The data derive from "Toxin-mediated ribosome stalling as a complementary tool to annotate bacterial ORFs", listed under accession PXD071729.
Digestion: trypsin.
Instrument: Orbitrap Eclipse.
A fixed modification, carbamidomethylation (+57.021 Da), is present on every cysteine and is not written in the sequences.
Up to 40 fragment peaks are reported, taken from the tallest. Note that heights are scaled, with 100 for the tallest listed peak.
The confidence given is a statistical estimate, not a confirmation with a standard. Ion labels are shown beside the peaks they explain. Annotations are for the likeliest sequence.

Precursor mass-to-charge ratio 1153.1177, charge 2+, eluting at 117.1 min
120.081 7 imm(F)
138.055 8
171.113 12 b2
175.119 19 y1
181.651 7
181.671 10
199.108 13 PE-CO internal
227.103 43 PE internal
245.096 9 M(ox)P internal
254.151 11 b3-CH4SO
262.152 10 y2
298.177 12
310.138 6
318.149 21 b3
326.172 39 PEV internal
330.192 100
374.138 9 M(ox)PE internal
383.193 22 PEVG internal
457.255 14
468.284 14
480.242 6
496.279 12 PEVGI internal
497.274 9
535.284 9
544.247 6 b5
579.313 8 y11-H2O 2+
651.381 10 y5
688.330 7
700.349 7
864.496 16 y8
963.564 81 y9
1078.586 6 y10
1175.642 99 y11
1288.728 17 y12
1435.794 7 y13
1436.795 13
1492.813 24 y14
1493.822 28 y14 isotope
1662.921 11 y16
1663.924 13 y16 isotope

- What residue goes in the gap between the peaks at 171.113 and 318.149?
  A residue mass of 147.035, that of methionine (M) with oxidation, matches the observed gap of 147.036.

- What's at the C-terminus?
  Arginine (R)

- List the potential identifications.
  VAM(ox)PEVGIGFIPDVGGVYLLSR - very strong, 99%

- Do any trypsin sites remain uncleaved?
  No, none.

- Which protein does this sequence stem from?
  3-hydroxyisobutyryl-CoA hydrolase (echA9, O53419), residues 135 to 156.